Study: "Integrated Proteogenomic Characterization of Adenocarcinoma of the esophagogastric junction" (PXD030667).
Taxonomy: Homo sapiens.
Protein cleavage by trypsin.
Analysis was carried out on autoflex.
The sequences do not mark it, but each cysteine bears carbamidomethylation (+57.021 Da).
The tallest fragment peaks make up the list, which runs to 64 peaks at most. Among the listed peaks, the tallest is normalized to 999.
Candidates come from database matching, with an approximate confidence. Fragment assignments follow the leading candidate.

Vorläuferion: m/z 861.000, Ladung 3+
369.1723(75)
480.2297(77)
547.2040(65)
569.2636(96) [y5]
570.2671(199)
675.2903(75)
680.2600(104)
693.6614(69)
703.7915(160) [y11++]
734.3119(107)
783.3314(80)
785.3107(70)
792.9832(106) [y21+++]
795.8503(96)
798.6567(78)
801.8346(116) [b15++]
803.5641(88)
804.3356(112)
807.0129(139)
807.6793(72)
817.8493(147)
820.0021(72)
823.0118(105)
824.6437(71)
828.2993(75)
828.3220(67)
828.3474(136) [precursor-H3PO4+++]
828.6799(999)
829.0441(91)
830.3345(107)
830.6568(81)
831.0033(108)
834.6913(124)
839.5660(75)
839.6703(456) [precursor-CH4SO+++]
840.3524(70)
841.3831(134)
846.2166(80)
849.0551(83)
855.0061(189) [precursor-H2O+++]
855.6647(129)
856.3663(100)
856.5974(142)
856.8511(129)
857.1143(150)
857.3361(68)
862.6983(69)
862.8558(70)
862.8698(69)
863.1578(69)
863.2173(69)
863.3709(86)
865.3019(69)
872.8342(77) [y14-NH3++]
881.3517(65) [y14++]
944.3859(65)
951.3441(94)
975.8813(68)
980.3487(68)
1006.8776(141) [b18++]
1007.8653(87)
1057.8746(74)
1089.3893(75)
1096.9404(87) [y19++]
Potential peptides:
- M[Oxidation]GPSGGEGMEPERRDS[Phospho]QDGSSYR | possible, 40%
- MGPSGGEGM[Oxidation]EPERRDS[Phospho]QDGSSYR | unlikely, 15%
- something unlisted | possible, 45%
The fragments leave the site open.
Observed mass: 2579.978 Da